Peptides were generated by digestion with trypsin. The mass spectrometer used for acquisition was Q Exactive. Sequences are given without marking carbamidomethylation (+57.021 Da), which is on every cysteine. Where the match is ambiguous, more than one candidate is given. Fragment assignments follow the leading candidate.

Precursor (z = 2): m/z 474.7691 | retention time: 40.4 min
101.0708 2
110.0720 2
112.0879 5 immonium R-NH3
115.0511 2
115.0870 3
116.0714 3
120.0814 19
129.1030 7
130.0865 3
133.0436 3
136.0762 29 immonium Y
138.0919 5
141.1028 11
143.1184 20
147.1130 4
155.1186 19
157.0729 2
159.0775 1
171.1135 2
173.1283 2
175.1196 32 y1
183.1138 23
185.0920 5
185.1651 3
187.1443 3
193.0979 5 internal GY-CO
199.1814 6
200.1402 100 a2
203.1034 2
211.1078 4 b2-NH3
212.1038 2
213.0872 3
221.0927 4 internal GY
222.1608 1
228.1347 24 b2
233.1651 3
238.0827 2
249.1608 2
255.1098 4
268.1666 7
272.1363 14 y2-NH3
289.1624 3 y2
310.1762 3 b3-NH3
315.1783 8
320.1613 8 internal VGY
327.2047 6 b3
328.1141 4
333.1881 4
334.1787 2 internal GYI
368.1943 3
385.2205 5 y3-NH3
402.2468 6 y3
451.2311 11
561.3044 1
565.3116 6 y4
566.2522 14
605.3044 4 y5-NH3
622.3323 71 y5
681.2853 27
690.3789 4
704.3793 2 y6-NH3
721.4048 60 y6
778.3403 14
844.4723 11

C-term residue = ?
Arginine, written R.

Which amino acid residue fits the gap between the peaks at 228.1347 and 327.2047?
The interval measures 99.0700 and matches valine (V), residue mass 99.0684.

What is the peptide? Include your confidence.
NLVGYINR
Confidence: 0.99
Close rivals: n/a

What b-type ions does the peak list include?
b2 and b3.